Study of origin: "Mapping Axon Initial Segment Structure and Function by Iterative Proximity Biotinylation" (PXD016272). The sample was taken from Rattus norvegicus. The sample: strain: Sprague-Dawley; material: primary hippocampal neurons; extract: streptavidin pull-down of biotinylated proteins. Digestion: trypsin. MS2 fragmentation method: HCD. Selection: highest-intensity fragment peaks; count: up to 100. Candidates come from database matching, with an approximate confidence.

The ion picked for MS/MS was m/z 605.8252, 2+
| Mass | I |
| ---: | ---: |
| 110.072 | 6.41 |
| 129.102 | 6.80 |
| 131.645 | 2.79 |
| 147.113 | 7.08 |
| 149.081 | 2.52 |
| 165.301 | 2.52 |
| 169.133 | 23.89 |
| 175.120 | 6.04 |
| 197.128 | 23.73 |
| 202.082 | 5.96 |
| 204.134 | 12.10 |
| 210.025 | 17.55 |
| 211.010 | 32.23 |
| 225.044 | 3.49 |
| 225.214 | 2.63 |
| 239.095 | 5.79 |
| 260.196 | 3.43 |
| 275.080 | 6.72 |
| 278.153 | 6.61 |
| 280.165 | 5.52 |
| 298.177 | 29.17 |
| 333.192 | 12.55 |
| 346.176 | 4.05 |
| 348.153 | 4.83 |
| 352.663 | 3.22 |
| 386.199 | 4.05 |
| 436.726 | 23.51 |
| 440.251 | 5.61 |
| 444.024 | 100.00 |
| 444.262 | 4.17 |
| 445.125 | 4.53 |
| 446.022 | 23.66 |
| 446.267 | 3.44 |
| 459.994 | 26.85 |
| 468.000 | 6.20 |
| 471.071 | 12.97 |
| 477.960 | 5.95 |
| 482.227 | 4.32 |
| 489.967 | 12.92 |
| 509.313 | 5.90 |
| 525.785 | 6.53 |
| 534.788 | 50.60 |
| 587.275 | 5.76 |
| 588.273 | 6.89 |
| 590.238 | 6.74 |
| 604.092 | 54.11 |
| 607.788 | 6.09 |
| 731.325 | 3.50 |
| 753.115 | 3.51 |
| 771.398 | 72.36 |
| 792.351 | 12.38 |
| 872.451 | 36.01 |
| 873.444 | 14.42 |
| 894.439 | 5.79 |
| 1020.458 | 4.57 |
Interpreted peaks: 175.120 = y1 +R | 444.262 = y4 +PAT | 771.398 = y7 +PTE | 386.199 = y7 2+ | 872.451 = y8 +T | 436.726 = y8 2+ | 534.788 = y10 2+ +PV | 440.251 = b5 | 525.785 = y10-H2O 2+ | 280.165 = PVT-H2O internal | 298.177 = PVT internal
Possible peptides:
* AAPVTPTEPATR	90%
Molecular formula: C52H87N15O18 | Precursor mass error: +0.4 ppm | Share of listed intensity explained: 32% | Backbone bonds with an ion: 5 of 11 | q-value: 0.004 | Order taken from the database: P3-V4, P6-E8, P9-T11